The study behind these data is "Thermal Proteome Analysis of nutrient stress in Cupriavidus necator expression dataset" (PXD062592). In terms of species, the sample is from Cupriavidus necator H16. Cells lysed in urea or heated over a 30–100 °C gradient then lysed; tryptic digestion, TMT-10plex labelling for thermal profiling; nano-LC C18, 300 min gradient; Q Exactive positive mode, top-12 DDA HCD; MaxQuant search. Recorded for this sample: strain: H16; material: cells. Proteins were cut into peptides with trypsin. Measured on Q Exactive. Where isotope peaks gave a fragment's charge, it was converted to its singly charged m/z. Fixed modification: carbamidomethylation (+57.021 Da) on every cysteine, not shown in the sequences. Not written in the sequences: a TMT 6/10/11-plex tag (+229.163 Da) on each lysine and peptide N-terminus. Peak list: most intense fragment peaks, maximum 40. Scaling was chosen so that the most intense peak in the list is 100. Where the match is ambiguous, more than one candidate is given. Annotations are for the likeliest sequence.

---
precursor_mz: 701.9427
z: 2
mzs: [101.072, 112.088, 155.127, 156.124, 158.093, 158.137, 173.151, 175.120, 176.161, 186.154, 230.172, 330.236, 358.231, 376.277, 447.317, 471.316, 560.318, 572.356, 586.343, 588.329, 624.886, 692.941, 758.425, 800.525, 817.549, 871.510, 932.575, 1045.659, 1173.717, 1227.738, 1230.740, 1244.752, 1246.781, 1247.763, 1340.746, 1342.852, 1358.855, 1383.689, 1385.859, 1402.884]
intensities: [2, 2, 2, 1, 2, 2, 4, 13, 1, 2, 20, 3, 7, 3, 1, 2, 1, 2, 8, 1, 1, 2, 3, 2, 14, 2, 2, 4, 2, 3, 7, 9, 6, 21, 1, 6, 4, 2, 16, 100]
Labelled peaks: 175.12 y1 +R | 817.55 y5 | 932.58 y6 +D | 1045.66 y7 +L | 358.23 b1 +Q | 471.32 b2 +L | 586.34 b3 +D | 758.43 b5 +TA | 871.51 b6 +I | 158.09 y1-NH3 | 800.53 y5-NH3 | 330.24 a1 | 692.94 precursor-H2O^2 | 1402.88 precursor | 101.07 Imm-Q | 112.09 Imm-R-NH3 | 230.17 whole tag
Call: QLDTAIKR, 99%
Elemental formula: C56[13C]8H113N15[15N]2O17; Calculated mass: 1401.8709 Da; Precursor mass error: -0.1 ppm; Explained intensity: 66%; Cleavages seen: 6 of 7; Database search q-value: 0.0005; Protein: Small ribosomal subunit protein bS18 (rpsR, Q0K9E7); Residues: 70-77; Species: Cupriavidus necator; Measured neutral mass: 1401.871 Da; Residues whose order the peaks leave open: T4-A5